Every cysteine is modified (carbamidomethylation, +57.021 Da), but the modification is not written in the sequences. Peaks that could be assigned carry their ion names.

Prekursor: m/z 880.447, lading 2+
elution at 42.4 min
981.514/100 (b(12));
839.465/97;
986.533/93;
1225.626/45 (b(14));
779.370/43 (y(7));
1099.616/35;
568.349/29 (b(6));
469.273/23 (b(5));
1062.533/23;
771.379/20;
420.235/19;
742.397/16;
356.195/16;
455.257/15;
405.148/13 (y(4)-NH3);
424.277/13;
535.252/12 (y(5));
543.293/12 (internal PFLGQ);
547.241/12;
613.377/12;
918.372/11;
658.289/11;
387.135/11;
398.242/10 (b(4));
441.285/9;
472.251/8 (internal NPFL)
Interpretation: IGQVAVGGAGGNPFLGQSM, probability 90%
Modifications: none; Molecular formula: C76H122N22O24S; Calculated monoisotopic mass: 1758.8723 Da; Intensity explained: 42%; Observed mass: 1758.879 Da; Specificity: one end was not made by the enzyme; Order not fixed by the main ion series: I1-V4, G7-N12, P13-F14, L15-M19

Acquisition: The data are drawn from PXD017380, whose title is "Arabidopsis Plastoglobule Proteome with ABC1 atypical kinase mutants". Species: Arabidopsis thaliana. Recorded for this sample: strain: Col-0; time: 2.5 weeks growth; medium: soil, 16 hour photoperiod. Proteins were proteolysed with trypsin. MS instrument: Q Exactive.